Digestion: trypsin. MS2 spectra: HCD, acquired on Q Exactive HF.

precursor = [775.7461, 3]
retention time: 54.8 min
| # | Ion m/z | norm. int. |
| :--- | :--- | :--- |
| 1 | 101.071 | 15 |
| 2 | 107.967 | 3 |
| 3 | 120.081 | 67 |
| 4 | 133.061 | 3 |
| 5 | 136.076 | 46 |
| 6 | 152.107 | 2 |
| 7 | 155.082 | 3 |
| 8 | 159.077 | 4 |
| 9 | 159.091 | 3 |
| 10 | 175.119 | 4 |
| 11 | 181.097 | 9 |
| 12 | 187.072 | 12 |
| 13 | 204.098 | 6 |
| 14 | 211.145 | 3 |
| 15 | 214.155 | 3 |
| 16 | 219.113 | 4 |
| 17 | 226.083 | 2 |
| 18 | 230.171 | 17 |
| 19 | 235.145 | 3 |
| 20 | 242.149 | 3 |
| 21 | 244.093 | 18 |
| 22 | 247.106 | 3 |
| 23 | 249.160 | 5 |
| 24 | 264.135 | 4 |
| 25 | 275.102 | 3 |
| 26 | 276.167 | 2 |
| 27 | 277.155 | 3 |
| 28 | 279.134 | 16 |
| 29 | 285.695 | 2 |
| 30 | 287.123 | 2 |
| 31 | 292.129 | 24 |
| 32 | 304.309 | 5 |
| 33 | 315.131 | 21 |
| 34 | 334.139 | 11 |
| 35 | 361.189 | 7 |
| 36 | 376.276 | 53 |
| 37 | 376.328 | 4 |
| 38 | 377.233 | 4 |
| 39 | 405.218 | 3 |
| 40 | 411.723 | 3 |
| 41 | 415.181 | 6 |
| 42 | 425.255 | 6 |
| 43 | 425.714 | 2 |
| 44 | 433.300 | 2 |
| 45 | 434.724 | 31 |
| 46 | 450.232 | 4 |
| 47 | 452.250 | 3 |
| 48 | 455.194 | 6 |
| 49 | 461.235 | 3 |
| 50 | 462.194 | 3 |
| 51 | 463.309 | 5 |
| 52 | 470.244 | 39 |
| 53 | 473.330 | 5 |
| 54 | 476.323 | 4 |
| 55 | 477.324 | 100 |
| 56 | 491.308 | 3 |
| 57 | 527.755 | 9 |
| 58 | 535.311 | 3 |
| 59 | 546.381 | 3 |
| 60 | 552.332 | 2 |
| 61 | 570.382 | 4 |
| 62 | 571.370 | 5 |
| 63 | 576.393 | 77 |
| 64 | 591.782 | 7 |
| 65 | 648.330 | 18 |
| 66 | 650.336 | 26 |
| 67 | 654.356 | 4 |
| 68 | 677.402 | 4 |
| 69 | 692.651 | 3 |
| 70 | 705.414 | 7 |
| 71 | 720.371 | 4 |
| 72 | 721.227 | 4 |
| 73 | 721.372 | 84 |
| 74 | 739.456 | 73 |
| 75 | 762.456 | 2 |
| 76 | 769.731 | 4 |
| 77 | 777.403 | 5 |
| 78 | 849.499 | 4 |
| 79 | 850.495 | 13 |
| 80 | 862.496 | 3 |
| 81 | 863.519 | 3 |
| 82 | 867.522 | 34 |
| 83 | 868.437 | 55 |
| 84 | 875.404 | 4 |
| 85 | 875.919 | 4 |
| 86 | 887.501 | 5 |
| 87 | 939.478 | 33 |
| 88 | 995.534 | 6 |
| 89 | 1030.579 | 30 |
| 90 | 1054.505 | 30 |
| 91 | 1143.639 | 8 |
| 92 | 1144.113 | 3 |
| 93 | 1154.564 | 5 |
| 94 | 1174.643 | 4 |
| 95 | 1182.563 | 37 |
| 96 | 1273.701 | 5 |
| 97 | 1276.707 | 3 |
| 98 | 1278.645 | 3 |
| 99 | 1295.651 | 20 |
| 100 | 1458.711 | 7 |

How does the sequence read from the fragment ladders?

From precursor m/z 775.7461 and charge 3+, the neutral mass comes to 2324.216 Da.

The y ladder begins at 19.018 (water plus a proton) and is read from the C-terminus:
y1 376.276: +357.258 = K(+229.16)
y2 477.324: +101.048 = T
y3 576.393: +99.069 = V
y4 739.456: +163.063 = Y
y5 867.522: +128.066 = Q
y6 1030.579: +163.057 = Y
Remaining mass between the last y ion and MH+: 1294.64 = residues not identified by this step

The b ions, taken from the N-terminus, build up from a proton (1.007):
b(n) 535.311: +534.304 = residues not identified by this step
b(n) 650.336: +115.025 = D
b(n) 721.372: +71.036 = A
b(n) 868.437: +147.065 = F
b(n) 939.478: +71.041 = A
b(n) 1054.505: +115.027 = D
b(n) 1182.563: +128.058 = Q
b(n) 1295.651: +113.088 = L/I
b(n) 1458.711: +163.060 = Y

What the steps support is (534.304 Da)DAFADQLYQYVTK[TMT6plex]; they leave the rest open. L is written for L/I.

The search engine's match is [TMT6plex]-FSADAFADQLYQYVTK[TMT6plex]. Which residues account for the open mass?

534.304 Da is [TMT6plex]-FSA, whose residues add up to 534.300.
Calculated mass 2324.209 Da; observed 2324.216 Da.

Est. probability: 99%
Peaks accounted for: immonium Q 101.071, immonium F 120.081, immonium Y 136.076, int. SA 159.077, int. AD 187.072, int. QL-CO 214.155, int. AF 219.113, whole tag 230.171, int. QL 242.149, int. DQ 244.093, int. LY-CO 249.160, int. YQ-CO 264.135, int. LY 277.155, int. YQ 292.129, int. ADQ 315.131, int. DAF 334.139, y1 376.276, y5-H2O++ 425.255, int. YQY 455.194, y2 477.324, b3 535.311, y3 576.393, b4 650.336, b5 721.372, y4 739.456, y5-H2O 849.499, y5-NH3 850.495, y5 867.522, b6 868.437, b7 939.478, y6 1030.579, b8 1054.505, a9 1154.564, b9 1182.563, b10 1295.651, b11 1458.711